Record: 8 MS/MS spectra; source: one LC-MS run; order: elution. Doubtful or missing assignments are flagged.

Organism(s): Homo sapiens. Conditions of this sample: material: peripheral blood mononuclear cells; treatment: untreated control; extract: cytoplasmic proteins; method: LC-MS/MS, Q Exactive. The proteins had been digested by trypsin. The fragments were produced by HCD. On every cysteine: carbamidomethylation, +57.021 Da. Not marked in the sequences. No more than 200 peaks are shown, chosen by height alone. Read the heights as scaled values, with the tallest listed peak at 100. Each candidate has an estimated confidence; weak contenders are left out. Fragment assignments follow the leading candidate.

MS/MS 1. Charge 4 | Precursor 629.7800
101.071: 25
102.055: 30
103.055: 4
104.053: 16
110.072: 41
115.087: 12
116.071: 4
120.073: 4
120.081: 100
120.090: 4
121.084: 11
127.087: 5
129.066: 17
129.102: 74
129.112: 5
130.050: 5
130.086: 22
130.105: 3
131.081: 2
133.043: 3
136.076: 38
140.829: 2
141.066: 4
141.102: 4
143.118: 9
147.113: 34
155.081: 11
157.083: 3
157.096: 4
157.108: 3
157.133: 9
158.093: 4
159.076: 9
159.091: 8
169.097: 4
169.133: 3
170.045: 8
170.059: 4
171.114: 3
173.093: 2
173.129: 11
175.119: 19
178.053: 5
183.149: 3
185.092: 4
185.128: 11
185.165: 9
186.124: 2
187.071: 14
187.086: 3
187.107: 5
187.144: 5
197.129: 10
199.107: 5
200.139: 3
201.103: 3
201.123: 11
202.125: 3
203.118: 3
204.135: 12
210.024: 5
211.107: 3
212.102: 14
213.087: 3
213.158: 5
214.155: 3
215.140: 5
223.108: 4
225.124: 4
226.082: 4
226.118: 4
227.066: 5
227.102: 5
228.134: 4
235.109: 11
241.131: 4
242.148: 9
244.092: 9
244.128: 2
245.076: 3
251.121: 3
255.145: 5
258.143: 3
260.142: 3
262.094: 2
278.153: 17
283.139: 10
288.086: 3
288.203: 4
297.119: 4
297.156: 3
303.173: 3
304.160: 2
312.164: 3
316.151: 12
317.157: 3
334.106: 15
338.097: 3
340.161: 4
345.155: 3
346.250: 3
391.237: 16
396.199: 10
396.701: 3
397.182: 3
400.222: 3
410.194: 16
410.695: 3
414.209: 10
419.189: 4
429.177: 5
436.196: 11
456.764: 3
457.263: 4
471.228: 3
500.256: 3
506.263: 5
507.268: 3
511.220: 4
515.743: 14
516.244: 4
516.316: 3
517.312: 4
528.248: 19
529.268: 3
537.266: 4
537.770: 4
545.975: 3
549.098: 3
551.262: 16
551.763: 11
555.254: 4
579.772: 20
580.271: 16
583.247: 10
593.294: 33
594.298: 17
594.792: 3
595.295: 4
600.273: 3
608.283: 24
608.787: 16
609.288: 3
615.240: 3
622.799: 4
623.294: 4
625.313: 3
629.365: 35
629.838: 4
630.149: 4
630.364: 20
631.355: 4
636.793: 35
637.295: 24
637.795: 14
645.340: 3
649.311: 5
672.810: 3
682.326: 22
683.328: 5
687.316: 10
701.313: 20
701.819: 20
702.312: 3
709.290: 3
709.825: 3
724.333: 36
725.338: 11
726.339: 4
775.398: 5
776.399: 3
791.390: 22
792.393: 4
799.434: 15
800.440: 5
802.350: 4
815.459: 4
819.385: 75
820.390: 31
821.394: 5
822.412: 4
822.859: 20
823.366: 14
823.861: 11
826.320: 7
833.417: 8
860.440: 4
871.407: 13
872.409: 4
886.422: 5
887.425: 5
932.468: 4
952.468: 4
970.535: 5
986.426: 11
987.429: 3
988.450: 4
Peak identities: y1 +K at 147.113 | y2 +M at 278.153 | y3 +L at 391.237 | y4 +D at 506.263 | y5 +S at 593.294 | y5++ at 297.156 | y6 +M at 724.333 | y7 +F at 871.407 | y8 +D at 986.426 | b3 +RQE at 414.209 | b4 +N at 528.248 | b6 +PG at 682.326 | b7 +H at 819.385 | b7++ at 410.194 | b10++ +PGG at 515.743 | b11++ +A at 551.262 | b12++ +G at 579.772 | b13++ +G at 608.283 | b14++ +G at 636.793 | b15++ +E at 701.313 | b17++ +QD at 822.859 | y1-H2O at 129.102 | y1-NH3 at 130.086 | y2-H2O at 260.142 | b3-H2O at 396.199 | b3-NH3 at 397.182 | b4-NH3 at 511.220 | b7-NH3 at 802.350 | a1 at 129.112 | a4 at 500.256 | a7 at 791.390 | PG-CO internal at 127.087 | GA internal at 129.066 | PG internal at 155.081 | GE-CO internal at 159.076 | GE internal at 187.071 | NP internal at 212.102 | EN-H2O internal at 226.082 | EN internal at 244.092 | PGGA internal at 283.139 | SDL internal at 316.151 | MSD internal at 334.106 | PGGAG internal at 340.161 | immonium Q at 101.071 | immonium E at 102.055 | immonium M at 104.053 | immonium H at 110.072 | immonium F at 120.081 | immonium F M+1 at 121.084 | SDL internal M+1 at 317.157 | b7++ M+1 at 410.695 | y4 M+1 at 507.268 | b10++ M+1 at 516.244 | b11++ M+1 at 551.763 | b12++ M+1 at 580.271 | y5 M+1 at 594.298 | b13++ M+1 at 608.787 | b13++ M+2 at 609.288 | b14++ M+1 at 637.295 | b14++ M+2 at 637.795 | b6 M+1 at 683.328 | b15++ M+1 at 701.819 | y6 M+1 at 725.338 | y6 M+2 at 726.339 | a7 M+1 at 792.393 | b7 M+1 at 820.390 | b7 M+2 at 821.394 | b17++ M+1 at 823.366 | b17++ M+2 at 823.861 | y7 M+1 at 872.409 | y8 M+1 at 987.429
Sequence: RQENPGHPGGAGGGEQDFMSDLMK via the M+1 peak
Estimated probability: 80%
Other candidates: RQENPGHPGGAGGGEQ[Deamidated]DFMSDLMK, 10%
Protein's organism: Homo sapiens

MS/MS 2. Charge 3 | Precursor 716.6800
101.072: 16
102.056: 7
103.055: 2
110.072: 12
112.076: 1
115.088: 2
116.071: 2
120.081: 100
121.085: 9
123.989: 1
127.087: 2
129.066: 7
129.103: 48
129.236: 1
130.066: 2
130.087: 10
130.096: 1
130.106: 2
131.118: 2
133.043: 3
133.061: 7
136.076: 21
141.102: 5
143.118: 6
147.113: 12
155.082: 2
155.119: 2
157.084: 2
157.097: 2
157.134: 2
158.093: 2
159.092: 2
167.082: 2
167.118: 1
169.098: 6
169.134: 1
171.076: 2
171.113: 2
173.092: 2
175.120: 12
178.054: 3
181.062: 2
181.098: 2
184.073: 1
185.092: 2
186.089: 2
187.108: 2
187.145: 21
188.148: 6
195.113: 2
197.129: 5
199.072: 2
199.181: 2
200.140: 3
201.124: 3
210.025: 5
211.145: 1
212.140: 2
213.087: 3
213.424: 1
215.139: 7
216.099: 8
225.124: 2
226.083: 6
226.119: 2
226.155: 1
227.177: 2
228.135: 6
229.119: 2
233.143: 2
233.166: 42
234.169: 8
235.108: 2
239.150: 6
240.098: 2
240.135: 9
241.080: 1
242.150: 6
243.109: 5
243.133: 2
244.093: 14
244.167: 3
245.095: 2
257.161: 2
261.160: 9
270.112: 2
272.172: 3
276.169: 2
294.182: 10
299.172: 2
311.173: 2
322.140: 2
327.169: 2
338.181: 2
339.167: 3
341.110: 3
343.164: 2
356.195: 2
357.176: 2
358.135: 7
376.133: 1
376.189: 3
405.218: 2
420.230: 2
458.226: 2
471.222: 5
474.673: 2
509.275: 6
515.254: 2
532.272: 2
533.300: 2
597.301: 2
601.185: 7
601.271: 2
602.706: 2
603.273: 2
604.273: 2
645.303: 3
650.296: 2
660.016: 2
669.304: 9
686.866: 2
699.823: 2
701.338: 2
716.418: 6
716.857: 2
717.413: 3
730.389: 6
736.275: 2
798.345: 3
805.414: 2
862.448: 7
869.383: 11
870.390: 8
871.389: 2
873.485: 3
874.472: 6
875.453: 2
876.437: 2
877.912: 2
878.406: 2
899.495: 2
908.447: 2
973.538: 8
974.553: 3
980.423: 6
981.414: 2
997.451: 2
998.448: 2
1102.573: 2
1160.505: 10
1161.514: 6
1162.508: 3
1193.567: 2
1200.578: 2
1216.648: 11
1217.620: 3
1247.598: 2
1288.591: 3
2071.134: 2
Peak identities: y1 +K at 147.113 | y2 +F at 294.182 | y4 +SQ at 509.275 | y5 +C at 669.304 | y6 +E at 798.345 | y7 +A at 869.383 | y8 +Q at 997.451 | y9 +Y at 1160.505 | y10 +K at 1288.591 | b2 +FL at 261.160 | b3 +D at 376.189 | y1-H2O at 129.103 | y1-NH3 at 130.087 | y2-H2O at 276.169 | y3-NH3 at 405.218 | y8-NH3 at 980.423 | y11-H2O++ at 699.823 | y14-NH3++ at 877.912 | b5-NH3 at 601.271 | a2 at 233.166 | QNL internal at 356.195 | LDQ internal at 357.176 | DQN internal at 358.135 | LDQN internal at 471.222 | immonium Q at 101.072 | immonium E at 102.056 | immonium F at 120.081 | immonium C(cam) at 133.043 | immonium Y at 136.076 | immonium F M+1 at 121.085 | a2 M+1 at 234.169 | y7 M+1 at 870.390 | y7 M+2 at 871.389 | y14-NH3++ M+1 at 878.406 | y8 M+1 at 998.448 | y9 M+1 at 1161.514 | y9 M+2 at 1162.508
Sequence: FLDQNLQKYQAECSQFK via the M+1 peak
Estimated probability: 90%
Modifications: only the fixed ones
Matched intensity: 50%
Protein's organism: Homo sapiens

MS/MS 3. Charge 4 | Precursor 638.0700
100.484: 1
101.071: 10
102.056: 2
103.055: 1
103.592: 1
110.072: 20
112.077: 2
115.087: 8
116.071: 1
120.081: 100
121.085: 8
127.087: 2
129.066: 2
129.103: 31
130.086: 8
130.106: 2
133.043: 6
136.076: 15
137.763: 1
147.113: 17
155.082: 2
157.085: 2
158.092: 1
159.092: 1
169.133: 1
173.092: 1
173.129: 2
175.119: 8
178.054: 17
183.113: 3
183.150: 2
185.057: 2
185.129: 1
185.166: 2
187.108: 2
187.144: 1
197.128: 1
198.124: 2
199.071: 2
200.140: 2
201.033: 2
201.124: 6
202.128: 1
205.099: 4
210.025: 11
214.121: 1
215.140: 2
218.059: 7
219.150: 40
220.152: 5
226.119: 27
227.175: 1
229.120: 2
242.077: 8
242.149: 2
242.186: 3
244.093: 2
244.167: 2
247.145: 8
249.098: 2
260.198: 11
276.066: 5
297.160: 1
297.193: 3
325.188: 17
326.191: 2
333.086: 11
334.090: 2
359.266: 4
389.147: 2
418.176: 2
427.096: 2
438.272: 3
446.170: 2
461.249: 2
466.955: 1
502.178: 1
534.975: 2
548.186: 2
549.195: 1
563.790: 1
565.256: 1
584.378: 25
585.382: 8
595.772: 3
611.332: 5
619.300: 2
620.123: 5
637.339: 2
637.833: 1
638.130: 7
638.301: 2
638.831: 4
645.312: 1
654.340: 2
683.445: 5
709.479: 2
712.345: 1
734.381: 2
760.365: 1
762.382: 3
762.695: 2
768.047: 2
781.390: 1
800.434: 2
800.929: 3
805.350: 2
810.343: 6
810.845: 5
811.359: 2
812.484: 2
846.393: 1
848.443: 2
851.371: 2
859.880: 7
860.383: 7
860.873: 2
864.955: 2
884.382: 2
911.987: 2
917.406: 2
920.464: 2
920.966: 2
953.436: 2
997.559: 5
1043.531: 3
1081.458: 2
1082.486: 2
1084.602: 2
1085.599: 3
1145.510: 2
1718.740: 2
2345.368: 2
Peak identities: y1 +K at 147.113 | y2 +L at 260.198 | y3 +V at 359.266 | y4++ +Q at 244.167 | y5 +P at 584.378 | y6 +V at 683.445 | y7 +E at 812.484 | y9 +GQ at 997.559 | y10 +S at 1084.602 | y11++ +H at 611.332 | y14++ +HLQ at 800.434 | y15++ +E at 864.955 | y20+++ at 768.047 | b2 +VF at 247.145 | y1-H2O at 129.103 | y1-NH3 at 130.086 | y2-H2O at 242.186 | y16-NH3++ at 920.464 | b15-H2O++ at 859.880 | a2 at 219.150 | VP-CO internal at 169.133 | VP internal at 197.128 | PQ-CO internal at 198.124 | DL-CO internal at 201.124 | FG internal at 205.099 | GC internal at 218.059 | PQ internal at 226.119 | DL internal at 229.120 | LQ internal at 242.149 | CD internal at 276.066 | VPQ internal at 325.188 | GCD internal at 333.086 | CDL internal at 389.147 | PQVL internal at 438.272 | GCDL internal at 446.170 | immonium Q at 101.071 | immonium E at 102.056 | immonium H at 110.072 | immonium F at 120.081 | immonium C(cam) at 133.043 | immonium F M+1 at 121.085 | y1-H2O M+1 at 130.106 | DL-CO internal M+1 at 202.128 | a2 M+1 at 220.152 | VPQ internal M+1 at 326.191 | GCD internal M+1 at 334.090 | y5 M+1 at 585.382 | y14++ M+1 at 800.929 | b15-H2O++ M+1 at 860.383 | y16-NH3++ M+1 at 920.966 | y10 M+1 at 1085.599
Sequence: VFGCDLQEHLQHSGQEVPQVLK via the M+1 peak
Estimated probability: 45%
Other candidates: VFGCDLQ[Deamidated]EHLQHSGQEVPQVLK, 40%
Protein's organism: Homo sapiens

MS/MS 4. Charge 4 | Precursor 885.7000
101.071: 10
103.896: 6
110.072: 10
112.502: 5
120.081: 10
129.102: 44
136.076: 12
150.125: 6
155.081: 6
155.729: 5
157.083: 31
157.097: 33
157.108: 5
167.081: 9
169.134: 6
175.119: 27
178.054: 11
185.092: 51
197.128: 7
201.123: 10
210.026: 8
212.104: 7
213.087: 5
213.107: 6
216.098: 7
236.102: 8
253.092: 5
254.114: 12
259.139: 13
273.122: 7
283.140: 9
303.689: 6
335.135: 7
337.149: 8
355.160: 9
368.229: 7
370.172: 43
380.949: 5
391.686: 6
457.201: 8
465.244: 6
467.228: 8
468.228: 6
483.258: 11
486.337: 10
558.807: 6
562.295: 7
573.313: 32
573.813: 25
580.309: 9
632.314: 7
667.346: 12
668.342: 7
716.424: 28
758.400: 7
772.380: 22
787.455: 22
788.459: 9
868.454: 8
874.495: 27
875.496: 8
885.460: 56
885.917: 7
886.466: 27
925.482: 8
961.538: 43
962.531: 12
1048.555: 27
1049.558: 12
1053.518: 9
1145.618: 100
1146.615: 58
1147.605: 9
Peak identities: y1 +R at 175.119 | y4 +VVL at 486.337 | y6 +TE at 716.424 | y7 +A at 787.455 | y8 +S at 874.495 | y9 +S at 961.538 | y10 +S at 1048.555 | y11 +P at 1145.618 | y11++ at 573.313 | b7 at 772.380 | y1-H2O at 157.108 | b8-NH3 at 868.454 | b9-NH3++ at 483.258 | PGG internal at 212.104 | GQP internal at 283.140 | PSGQ internal at 370.172 | immonium Q at 101.071 | y11++ M+1 at 573.813 | y7 M+1 at 788.459 | y8 M+1 at 875.496 | y10 M+1 at 1049.558 | y11 M+1 at 1146.615
Sequence: AKSQEEVLPSSTTPSPGGALSPSGQPSSSATEVVLR via the M+1 peak
Estimated probability: 60%
Other candidates: AKSQEEVLPSSTTPSPGGALSPSGQ[Deamidated]PSSSATEVVLR, 30%
Protein's organism: Homo sapiens

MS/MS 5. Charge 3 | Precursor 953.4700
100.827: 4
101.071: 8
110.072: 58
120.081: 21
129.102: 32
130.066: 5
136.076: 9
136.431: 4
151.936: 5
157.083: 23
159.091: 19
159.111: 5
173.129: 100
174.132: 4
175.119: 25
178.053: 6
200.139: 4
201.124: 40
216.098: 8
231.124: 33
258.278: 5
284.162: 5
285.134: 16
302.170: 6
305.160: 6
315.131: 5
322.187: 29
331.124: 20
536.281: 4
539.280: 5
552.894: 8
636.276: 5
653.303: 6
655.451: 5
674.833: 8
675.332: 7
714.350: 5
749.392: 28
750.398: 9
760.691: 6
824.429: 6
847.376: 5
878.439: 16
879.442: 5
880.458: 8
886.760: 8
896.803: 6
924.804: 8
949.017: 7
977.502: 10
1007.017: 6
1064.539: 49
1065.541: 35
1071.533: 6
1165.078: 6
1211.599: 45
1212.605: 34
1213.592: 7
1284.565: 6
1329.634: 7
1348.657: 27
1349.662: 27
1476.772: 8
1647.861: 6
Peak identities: y1 +R at 175.119 | y2 +F at 322.187 | y6 at 749.392 | y7 +E at 878.439 | y8 +V at 977.502 | y9 +S at 1064.539 | y10 +F at 1211.599 | y11 +H at 1348.657 | y11++ at 674.833 | y12 +K at 1476.772 | y16++ at 949.017 | b2 +SL at 201.124 | b3 +T at 302.170 | y2-NH3 at 305.160 | b3-H2O at 284.162 | a2 at 173.129 | TN internal at 216.098 | HF internal at 285.134 | EGQ internal at 315.131 | TND internal at 331.124 | immonium Q at 101.071 | immonium H at 110.072 | immonium F at 120.081 | immonium W at 159.091 | a2 M+1 at 174.132 | y11++ M+1 at 675.332 | y6 M+1 at 750.398 | y7 M+1 at 879.442 | y9 M+1 at 1065.541 | y10 M+1 at 1212.605 | y11 M+1 at 1349.662
Sequence: SLTNDWEDHLAVKHFSVEGQLEFR via the M+1 peak
Estimated probability: 85%
Other candidates: SLTN[Deamidated]DWEDHLAVKHFSVEGQLEFR, 5%
Modifications: none
Matched intensity: 72%

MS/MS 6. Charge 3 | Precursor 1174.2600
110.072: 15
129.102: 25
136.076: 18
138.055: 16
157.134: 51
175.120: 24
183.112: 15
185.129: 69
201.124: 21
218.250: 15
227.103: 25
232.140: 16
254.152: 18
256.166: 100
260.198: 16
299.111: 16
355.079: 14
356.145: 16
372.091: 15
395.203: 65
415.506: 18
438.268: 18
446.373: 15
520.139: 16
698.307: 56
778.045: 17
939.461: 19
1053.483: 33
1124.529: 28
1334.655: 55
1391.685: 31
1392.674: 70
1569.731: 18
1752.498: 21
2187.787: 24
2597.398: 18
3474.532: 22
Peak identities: y1 +R at 175.120 | y2 +G at 232.140 | y3 +Y at 395.203 | y6 +TSD at 698.307 | y8 +QL at 939.461 | y9 +N at 1053.483 | y10 +A at 1124.529 | y12 +PL at 1334.655 | y13 +G at 1391.685 | b2 +AI at 185.129 | b3 +A at 256.166 | b5-H2O at 438.268 | a2 at 157.134 | VT-H2O internal at 183.112 | VT internal at 201.124 | PE internal at 227.103 | PEE internal at 356.145 | immonium Y at 136.076
Sequence: AIAVTVQEMVTKSNTSPEELGPLANQLTSDYGR via the M+1 peak
Estimated probability: 85%
Modifications: none
Matched intensity: 63%
Protein's organism: Homo sapiens

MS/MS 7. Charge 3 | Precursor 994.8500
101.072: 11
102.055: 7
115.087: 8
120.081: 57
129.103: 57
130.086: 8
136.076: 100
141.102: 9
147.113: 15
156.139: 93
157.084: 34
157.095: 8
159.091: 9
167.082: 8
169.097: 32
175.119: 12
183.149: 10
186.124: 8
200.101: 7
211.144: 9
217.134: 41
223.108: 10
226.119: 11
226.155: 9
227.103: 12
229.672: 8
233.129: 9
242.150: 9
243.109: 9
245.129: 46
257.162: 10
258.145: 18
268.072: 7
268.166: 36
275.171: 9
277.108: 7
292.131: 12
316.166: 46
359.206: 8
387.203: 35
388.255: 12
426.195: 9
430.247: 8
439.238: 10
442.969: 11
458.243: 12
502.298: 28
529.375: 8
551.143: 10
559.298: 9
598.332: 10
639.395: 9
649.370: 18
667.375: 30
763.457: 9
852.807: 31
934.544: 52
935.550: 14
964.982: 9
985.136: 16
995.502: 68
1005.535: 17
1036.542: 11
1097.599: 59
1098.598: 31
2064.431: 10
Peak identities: y1 +K at 147.113 | y2 +Q at 275.171 | y3 +L at 388.255 | y4 +N at 502.298 | y5 +F at 649.370 | y8 +NEL at 1005.535 | b2 +KP at 226.155 | b6 at 667.375 | b9 +PAV at 934.544 | b10 +Y at 1097.599 | y1-H2O at 129.103 | y1-NH3 at 130.086 | y2-H2O at 257.162 | y2-NH3 at 258.145 | b3-H2O++ at 169.097 | PAV internal at 268.166 | PFA internal at 316.166 | PFAA internal at 387.203 | PEAQ internal at 426.195 | PFAAA internal at 458.243 | immonium Q at 101.072 | immonium E at 102.055 | immonium F at 120.081 | immonium Y at 136.076 | b9 M+1 at 935.550 | b10 M+1 at 1098.598
Sequence: KPEAQLPAVYPFAAAMYQNELFNLQK via the M+1 peak
Estimated probability: 90%
Modifications: none
Matched intensity: 54%
Protein's organism: Homo sapiens

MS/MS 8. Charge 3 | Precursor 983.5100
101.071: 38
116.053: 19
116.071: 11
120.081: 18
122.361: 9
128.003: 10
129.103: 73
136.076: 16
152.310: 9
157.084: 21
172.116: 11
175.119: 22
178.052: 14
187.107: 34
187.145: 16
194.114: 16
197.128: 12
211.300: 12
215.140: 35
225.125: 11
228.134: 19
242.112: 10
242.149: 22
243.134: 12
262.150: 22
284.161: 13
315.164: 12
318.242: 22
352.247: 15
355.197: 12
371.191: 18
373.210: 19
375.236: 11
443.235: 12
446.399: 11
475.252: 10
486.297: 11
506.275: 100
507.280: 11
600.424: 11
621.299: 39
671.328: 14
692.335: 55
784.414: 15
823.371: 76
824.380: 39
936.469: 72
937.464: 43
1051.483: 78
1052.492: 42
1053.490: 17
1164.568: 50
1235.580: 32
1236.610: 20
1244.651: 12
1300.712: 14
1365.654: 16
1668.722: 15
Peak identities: y1 +R at 175.119 | y2 +S at 262.150 | y3 +L at 375.236 | y4 +M at 506.275 | y5 +D at 621.299 | y6 +A at 692.335 | y7 +M at 823.371 | y8 +I at 936.469 | y9 +D at 1051.483 | y10 +L at 1164.568 | b2 +LT at 215.140 | b4 +SA at 373.210 | b5 +I at 486.297 | b2-H2O at 197.128 | b3-H2O at 284.161 | b4-H2O at 355.197 | a2 at 187.145 | VS internal at 187.107 | LE-H2O internal at 225.125 | VQ internal at 228.134 | QL internal at 242.149 | LE internal at 243.134 | SVQ internal at 315.164 | QLE internal at 371.191 | immonium Q at 101.071 | y4 M+1 at 507.280 | y7 M+1 at 824.380 | y8 M+1 at 937.464 | y9 M+1 at 1052.492 | y9 M+2 at 1053.490
Sequence: LTSAIAKQEDVSVQLEALDIMADMLSR via the M+1 peak
Estimated probability: 85%
Modifications: none
Matched intensity: 67%
Protein's organism: Homo sapiens